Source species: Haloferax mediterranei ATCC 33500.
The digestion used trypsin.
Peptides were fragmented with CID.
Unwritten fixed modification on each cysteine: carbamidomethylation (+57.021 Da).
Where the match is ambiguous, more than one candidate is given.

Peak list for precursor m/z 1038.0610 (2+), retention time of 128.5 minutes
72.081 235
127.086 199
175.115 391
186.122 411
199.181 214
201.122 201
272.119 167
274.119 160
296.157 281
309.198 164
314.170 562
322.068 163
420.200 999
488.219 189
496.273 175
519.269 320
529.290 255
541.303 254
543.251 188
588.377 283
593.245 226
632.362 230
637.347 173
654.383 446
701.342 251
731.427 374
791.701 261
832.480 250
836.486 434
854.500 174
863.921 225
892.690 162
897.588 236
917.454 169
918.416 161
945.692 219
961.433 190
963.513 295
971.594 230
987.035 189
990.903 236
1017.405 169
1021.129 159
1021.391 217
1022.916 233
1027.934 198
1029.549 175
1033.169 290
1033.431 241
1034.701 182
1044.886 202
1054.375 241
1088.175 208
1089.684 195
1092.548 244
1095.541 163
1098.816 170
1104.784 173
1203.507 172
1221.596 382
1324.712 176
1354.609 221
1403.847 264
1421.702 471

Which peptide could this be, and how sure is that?
AELLNLTVEEMTVLVGGMR
Chance of being right: 0.90
Also possible: none

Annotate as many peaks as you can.
  420.200 y4+
  519.269 y5+
  632.362 y6+
  731.427 y7+
  832.480 y8+
  963.513 y9+
  1092.548 y10+
  1221.596 y11+
  1421.702 y13+
  314.170 b3+
  541.303 b5+
  654.383 b6+
  854.500 b8+
  296.157 b3-H2O+
  637.347 b6-NH3+
  836.486 b8-H2O+
  1095.541 b10-NH3+
  1029.549 precursor-NH3++
  201.122 internal TV
  72.081 immonium V

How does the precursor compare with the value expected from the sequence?
Error +13.1 ppm vs. calculated m/z 1038.0474.

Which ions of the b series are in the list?
b3, b5, b6 and b8.

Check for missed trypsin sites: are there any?
Missed cleavages: none.

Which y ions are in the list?
y4, y5, y6, y7, y8, y9, y10, y11 and y13.